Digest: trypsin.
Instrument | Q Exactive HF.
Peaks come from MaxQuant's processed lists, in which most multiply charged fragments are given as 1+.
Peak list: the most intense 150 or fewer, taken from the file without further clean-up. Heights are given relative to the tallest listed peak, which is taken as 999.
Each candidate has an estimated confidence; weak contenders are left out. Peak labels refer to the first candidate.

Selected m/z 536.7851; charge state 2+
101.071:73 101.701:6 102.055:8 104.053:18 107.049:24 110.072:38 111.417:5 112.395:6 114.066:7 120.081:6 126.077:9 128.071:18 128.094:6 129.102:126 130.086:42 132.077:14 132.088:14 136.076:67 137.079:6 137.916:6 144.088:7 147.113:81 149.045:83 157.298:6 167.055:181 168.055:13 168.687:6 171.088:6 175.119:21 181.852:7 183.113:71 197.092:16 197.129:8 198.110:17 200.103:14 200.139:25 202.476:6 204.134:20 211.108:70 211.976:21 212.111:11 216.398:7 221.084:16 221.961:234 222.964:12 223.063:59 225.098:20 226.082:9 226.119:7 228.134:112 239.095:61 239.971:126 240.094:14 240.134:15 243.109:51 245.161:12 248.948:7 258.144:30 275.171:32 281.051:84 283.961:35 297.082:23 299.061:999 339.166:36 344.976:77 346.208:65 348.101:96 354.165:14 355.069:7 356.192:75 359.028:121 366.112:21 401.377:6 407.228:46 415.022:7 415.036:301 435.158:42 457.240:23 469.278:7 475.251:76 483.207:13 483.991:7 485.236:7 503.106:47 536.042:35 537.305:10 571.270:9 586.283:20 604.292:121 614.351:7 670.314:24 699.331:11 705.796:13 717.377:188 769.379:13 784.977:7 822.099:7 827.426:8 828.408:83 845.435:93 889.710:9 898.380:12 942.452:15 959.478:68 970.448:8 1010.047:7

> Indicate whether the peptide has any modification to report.
Nope.

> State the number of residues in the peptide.
A total of 9 residues.

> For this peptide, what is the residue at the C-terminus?
Lysine, written K.

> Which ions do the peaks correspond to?
ion	m/z
y1	147.11
y2	275.17
y3	346.21
y4	475.25
y5	604.29
y6	717.38
y7	845.44
y8	959.48
b2	228.13
b3	356.19
b4	469.28
y1-H2O	129.10
y1-NH3	130.09
y2-NH3	258.14
y4-H2O	457.24
y5-H2O	586.28
y7-H2O	827.43
y7-NH3	828.41
y8-NH3	942.45
b2-NH3	211.11
b3-NH3	339.17
a2	200.14
int NQLE	485.24
immonium Q	101.07
immonium E	102.06
b2-NH3 13C	212.11

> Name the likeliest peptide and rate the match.
LNQLEEAQK
Posterior probability: 0.99
Not ruled out: none

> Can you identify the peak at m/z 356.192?
m/z 356.192 is identified as b3, representing the first 3 residues (LNQ), charge 1+.